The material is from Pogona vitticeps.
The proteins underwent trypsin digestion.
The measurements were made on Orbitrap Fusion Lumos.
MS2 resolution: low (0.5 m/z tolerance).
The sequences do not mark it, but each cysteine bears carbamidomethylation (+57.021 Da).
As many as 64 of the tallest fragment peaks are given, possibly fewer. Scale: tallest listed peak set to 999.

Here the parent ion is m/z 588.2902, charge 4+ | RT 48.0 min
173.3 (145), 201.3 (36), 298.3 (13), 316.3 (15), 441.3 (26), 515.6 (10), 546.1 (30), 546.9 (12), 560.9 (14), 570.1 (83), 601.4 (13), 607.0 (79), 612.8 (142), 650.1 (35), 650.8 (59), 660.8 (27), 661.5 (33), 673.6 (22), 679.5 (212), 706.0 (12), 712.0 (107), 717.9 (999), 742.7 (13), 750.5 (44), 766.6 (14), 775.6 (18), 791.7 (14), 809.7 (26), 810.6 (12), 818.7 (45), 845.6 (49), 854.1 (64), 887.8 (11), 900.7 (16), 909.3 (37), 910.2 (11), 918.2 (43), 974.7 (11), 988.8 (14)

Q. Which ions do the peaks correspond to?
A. 173.3 (a2); 612.8 (y16^3); 570.1 (y15^3); 854.1 (y15^2); 818.7 (y14^2); 750.5 (y20^3); 918.2 (y16^2); 201.3 (b2); 650.1 (y17^3); 546.1 (y14^3); 660.8 (y11^2)

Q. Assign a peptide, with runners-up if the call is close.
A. TVDSLQASLDAETRSRNEAMR, confident

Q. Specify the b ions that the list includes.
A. b2.

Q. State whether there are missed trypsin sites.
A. Missed cleavage count: 2; located after R14 and R16.

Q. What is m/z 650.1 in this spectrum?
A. m/z 650.1: y17^3, the last 17 residues (LQASLDAETRSRNEAMR), charge 3+.